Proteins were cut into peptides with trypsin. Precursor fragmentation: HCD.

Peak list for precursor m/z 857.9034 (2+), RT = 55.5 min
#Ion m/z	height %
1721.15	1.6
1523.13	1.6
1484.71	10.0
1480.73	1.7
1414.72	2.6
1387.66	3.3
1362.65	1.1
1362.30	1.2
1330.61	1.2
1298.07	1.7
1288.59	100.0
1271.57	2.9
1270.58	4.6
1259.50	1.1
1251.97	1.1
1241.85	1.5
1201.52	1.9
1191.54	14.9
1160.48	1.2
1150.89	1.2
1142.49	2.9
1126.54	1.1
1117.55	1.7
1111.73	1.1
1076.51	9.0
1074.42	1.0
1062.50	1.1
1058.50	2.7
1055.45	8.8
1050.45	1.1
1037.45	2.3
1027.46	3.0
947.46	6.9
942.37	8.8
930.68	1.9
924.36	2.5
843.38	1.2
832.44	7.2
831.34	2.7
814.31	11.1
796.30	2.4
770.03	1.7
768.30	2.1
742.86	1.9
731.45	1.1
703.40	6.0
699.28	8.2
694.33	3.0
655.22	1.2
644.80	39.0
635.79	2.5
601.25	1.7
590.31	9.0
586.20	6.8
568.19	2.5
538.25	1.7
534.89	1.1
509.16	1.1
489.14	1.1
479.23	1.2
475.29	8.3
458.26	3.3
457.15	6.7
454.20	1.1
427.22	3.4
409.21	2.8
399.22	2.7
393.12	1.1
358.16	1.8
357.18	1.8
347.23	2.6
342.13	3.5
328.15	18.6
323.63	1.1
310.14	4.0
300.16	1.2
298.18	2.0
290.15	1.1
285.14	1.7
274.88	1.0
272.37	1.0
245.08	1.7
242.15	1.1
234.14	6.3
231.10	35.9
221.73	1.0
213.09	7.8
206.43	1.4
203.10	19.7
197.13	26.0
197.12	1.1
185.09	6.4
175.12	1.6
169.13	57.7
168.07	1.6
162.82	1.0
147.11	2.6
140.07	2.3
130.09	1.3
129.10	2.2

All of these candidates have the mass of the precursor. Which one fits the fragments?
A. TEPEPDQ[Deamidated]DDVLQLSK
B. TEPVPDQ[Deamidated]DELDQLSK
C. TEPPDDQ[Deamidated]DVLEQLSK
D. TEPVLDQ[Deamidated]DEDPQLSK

The answer is TEPVPDQ[Deamidated]DELDQLSK, option B. For the b and y ions, the match counts are 10 for A, 19 for B, 10 for C and 13 for D.

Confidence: near certain
Peak identities: y1-18 (129.10), y1-17 (130.09), y1 (147.11), PV-28 internal (169.13), PV internal (197.13), a2 (203.10), b2-18 (213.09), b2 (231.10), y2 (234.14), QL internal (242.15), DQ[Deamidated] internal (245.08), a3 (300.16), b3-18 (310.14), b3 (328.15), PDQ[Deamidated] internal (342.13), y3 (347.23), LDQ internal (357.18), DEL internal (358.16), a4 (399.22), b4-18 (409.21), b4 (427.22), PDQ[Deamidated]D internal (457.15), y4-17 (458.26), y4 (475.29), PVPDQ[Deamidated] internal (538.25), PDQ[Deamidated]DE internal (586.20), y5 (590.31), y11-18^2+ (635.79), y11^2+ (644.80), y12^2+ (694.33), PDQ[Deamidated]DEL internal (699.28), y6 (703.40), y13^2+ (742.86), y7 (832.44), y8 (947.46), y9-18 (1058.50), y9 (1076.51), y10 (1191.54), y11-18 (1270.58), y11-17 (1271.57), y11 (1288.59), y12 (1387.66), y13 (1484.71)